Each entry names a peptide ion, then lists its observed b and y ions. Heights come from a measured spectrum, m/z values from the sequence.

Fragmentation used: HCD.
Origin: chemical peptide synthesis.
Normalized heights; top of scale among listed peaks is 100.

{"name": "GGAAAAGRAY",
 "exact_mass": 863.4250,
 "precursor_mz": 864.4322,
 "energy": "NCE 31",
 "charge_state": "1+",
 "mz_array": [186.087, 253.118, 257.124, 328.162, 399.199, 409.219, 456.220, 466.241, 537.278, 608.315, 612.321, 679.352, 683.358, 750.389, 807.411],
 "intensity_array": [11, 9, 39, 79, 51, 8, 9, 11, 11, 9, 100, 8, 35, 5, 4],
 "ion": ["b3+", "y2+", "b4+", "b5+", "b6+", "y3+", "b7+", "y4+", "y5+", "y6+", "b8+", "y7+", "b9+", "y8+", "y9+"]}

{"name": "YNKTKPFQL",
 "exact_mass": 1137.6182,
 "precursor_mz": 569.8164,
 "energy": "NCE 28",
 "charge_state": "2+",
 "mz_array": [132.102, 260.160, 278.114, 406.208, 407.229, 431.263, 440.240, 488.285, 504.282, 507.256, 632.377, 635.351, 732.404, 733.424, 861.519, 879.472, 975.562, 1007.531],
 "intensity_array": [9, 23, 59, 17, 5, 31, 6, 66, 100, 21, 25, 17, 3, 78, 96, 23, 17, 6],
 "ion": ["y1+", "y2+", "b2+", "b3+", "y3+", "y7++", "b7++", "y8++", "y4+", "b4+", "y5+", "b5+", "b6+", "y6+", "y7+", "b7+", "y8+", "b8+"]}

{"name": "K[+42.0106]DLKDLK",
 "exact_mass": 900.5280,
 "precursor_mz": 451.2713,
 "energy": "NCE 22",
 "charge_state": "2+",
 "mz_array": [147.113, 260.197, 286.140, 375.224, 399.224, 503.319, 527.319, 616.403, 642.346, 731.430, 755.430],
 "intensity_array": [10, 87, 6, 2, 4, 2, 2, 6, 100, 3, 10],
 "ion": ["y1+", "y2+", "b2+", "y3+", "b3+", "y4+", "b4+", "y5+", "b5+", "y6+", "b6+"]}

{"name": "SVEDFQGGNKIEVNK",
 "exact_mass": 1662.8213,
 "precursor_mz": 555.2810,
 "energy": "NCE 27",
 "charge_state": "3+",
 "mz_array": [147.113, 187.108, 261.156, 360.224, 479.769, 489.267, 543.799, 602.351, 617.333, 674.846, 739.368, 788.902, 958.532],
 "intensity_array": [2, 18, 5, 3, 5, 3, 4, 1, 12, 19, 100, 2, 6],
 "ion": ["y1+", "b2+", "y2+", "y3+", "y9++", "y4+", "y10++", "y5+", "y11++", "y12++", "y13++", "y14++", "y9+"]}

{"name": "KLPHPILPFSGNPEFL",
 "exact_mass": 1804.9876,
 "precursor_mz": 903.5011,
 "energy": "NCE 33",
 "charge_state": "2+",
 "mz_array": [132.102, 242.186, 279.170, 339.239, 408.213, 448.789, 476.298, 505.266, 522.324, 565.840, 573.351, 594.350, 619.309, 651.372, 686.435, 699.898, 764.420, 799.519, 837.954, 896.572, 1007.483, 1043.640, 1120.567, 1130.672, 1187.693, 1301.736],
 "intensity_array": [11, 11, 86, 4, 4, 6, 63, 100, 4, 5, 4, 10, 3, 43, 25, 18, 27, 76, 8, 3, 18, 13, 4, 6, 14, 63],
 "ion": ["y1+", "b2+", "y2+", "b3+", "y3+", "b8++", "b4+", "y4+", "b9++", "b10++", "b5+", "b11++", "y5+", "b12++", "b6+", "b13++", "b14++", "b7+", "b15++", "b8+", "y9+", "b9+", "y10+", "b10+", "b11+", "b12+"]}

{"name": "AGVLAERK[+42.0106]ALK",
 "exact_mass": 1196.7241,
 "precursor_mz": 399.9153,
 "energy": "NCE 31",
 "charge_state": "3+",
 "mz_array": [129.066, 147.113, 228.134, 260.197, 331.234, 429.264, 485.806, 535.340, 563.851, 657.441, 786.483, 857.520, 867.505, 970.604],
 "intensity_array": [17, 54, 12, 20, 4, 61, 100, 23, 58, 4, 17, 41, 17, 27],
 "ion": ["b2+", "y1+", "b3+", "y2+", "y3+", "y7++", "y8++", "y9++", "y10++", "y5+", "y6+", "y7+", "b8+", "y8+"]}